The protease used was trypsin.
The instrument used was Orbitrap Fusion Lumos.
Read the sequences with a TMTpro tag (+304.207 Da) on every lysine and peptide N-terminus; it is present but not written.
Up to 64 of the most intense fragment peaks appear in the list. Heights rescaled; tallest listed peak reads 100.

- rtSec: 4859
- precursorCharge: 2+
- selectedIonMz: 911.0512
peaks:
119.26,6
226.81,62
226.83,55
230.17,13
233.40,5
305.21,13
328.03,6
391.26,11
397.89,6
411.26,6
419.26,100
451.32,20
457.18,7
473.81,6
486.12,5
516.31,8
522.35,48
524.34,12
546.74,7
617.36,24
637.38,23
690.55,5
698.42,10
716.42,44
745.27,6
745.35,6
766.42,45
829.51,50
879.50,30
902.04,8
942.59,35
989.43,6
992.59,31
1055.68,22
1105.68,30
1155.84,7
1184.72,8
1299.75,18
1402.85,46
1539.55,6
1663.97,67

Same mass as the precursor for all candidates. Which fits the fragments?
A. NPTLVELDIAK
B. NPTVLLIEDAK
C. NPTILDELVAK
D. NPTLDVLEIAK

Option: B; peptide: NPTVLLIEDAK.

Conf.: very strong, 99%
Peak annotations: 451.32 [y1] | 522.35 [y2] | 637.38 [y3] | 766.42 [y4] | 879.50 [y5] | 992.59 [y6] | 1105.68 [y7] | 1402.85 [y10] | 419.26 [b1] | 516.31 [b2] | 617.36 [b3] | 716.42 [b4] | 829.51 [b5] | 942.59 [b6] | 1055.68 [b7] | 1184.72 [b8] | 1299.75 [b9] | 698.42 [b4-H2O] | 391.26 [a1] | 902.04 [precursor-H2O^2+] | 411.26 [int PTVL] | 524.34 [int PTVLL] | 305.21 [cleaved tag]